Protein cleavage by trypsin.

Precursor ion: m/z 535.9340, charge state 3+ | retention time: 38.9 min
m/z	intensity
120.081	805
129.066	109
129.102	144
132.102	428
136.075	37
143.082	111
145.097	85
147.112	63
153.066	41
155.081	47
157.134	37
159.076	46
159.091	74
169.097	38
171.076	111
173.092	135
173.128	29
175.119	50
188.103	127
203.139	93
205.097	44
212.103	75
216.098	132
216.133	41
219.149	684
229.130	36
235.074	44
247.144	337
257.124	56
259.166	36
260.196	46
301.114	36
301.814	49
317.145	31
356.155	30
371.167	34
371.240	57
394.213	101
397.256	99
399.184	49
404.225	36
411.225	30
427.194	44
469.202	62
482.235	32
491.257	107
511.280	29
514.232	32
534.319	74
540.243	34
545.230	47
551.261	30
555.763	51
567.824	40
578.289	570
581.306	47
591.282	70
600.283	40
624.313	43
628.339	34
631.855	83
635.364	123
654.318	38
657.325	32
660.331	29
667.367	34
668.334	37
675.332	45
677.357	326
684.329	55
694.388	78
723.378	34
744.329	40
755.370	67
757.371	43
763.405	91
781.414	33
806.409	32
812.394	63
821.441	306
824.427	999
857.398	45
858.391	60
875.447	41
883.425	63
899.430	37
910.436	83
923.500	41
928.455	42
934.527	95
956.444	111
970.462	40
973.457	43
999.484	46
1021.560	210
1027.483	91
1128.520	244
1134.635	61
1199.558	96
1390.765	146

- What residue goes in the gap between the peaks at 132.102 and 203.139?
  Observed 71.037, residue mass 71.037, matched to alanine (A).

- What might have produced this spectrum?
  ATGSGASKPAAGGDAFGAL [near certain]

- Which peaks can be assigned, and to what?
  120.081 [Imm-F], 132.102 [y1], 145.097 [a2], 155.081 [b2-H2O], 173.092 [b2], 203.139 [y2], 212.103 [b3-H2O], 216.098 [internal-SGA], 257.124 [internal-AAGG], 301.114 [internal-AGGD], 317.145 [b4], 356.155 [b5-H2O], 427.194 [b6-H2O], 469.202 [internal-PAAGGD], 514.232 [b7-H2O], 555.763 [b14-H2O++], 581.306 [y13++], 591.282 [b15-H2O++], 600.283 [b15++], 660.331 [b8], 757.371 [b9], 928.455 [y11-H2O], 1128.520 [b14], 1199.558 [b15]

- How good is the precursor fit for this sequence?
  Calculated m/z 535.9338 implies an error of +0.4 ppm.

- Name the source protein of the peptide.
  ENTH domain-containing protein (SMACR_01405, A0A8S8ZQG7), residues 384 to 402.

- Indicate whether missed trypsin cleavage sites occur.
  None present.

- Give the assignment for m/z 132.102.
  That's y1 at m/z 132.102, in other words the last residue (L), charge 1+.